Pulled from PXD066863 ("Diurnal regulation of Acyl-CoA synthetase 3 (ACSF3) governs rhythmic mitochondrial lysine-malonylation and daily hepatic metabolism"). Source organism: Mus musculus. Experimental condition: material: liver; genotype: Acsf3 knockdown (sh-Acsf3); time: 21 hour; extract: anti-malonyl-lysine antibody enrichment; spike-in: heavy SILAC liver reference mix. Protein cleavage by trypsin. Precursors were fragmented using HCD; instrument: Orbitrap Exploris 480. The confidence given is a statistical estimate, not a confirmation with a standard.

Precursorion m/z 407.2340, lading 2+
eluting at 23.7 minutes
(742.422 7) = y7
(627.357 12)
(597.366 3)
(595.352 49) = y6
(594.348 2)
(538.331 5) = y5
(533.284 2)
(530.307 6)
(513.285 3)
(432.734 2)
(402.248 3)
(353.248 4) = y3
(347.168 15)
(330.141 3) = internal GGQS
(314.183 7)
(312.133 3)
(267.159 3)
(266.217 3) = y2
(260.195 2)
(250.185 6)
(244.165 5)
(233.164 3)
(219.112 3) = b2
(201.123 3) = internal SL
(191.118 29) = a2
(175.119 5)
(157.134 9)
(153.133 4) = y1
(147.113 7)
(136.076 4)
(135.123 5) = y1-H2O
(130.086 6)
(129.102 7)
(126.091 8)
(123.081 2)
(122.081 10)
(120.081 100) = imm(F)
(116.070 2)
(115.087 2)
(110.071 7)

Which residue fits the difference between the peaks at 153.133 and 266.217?
Here the gap is 113.084, a match for leucine or isoleucine (L/I) with its residue mass of 113.084.

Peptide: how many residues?
8 residues long.

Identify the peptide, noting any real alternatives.
1) AFGGQSLK[Label:13C(6)]: secure, 99%

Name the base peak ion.
The m/z 120.081 peak is imm(F), meaning the immonium ion of phenylalanine.

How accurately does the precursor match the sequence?
By calculation the m/z is 407.2317, which means an error of +5.7 ppm.

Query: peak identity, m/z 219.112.
m/z 219.112 is assigned as b2, that is, the first 2 residues (AF), charge 1+.

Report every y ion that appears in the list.
y1, y2, y3, y5, y6 and y7.